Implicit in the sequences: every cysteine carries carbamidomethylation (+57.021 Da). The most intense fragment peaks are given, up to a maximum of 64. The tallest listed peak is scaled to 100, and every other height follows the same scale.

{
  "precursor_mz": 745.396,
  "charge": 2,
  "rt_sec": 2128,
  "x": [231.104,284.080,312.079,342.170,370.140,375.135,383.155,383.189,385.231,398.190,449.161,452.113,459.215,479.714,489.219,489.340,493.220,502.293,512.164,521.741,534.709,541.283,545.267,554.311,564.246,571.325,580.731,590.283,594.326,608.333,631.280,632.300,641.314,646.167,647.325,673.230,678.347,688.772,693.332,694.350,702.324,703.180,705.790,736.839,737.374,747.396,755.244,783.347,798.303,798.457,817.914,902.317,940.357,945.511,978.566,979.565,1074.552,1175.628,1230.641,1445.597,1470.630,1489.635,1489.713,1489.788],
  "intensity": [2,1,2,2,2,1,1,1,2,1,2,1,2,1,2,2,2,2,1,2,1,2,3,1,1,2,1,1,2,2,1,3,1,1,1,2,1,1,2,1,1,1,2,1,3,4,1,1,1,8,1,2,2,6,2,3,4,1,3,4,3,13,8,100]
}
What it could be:
1) KMGVEFPQAVIDR [90%]
Elemental formula: C66H108N18O19S
Theoretical neutral mass: 1488.7759 Da
Cleavages seen: 5 of 12
Protein's organism: Brucella abortus
Measured neutral mass: 1488.777 Da
Peak annotations:
502.293 → y4+
798.457 → y7+
945.511 → y8+
1074.552 → y9+
1230.641 → y11+
545.267 → b5+

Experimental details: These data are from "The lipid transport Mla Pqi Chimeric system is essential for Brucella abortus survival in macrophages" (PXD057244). organism=Brucella abortus. Experimental condition: material: cell lysate; extract: Strep-tag affinity pull-down of MpcA (MagStrep XT beads). The sample was digested using trypsin. The instrument used was timsTOF Pro.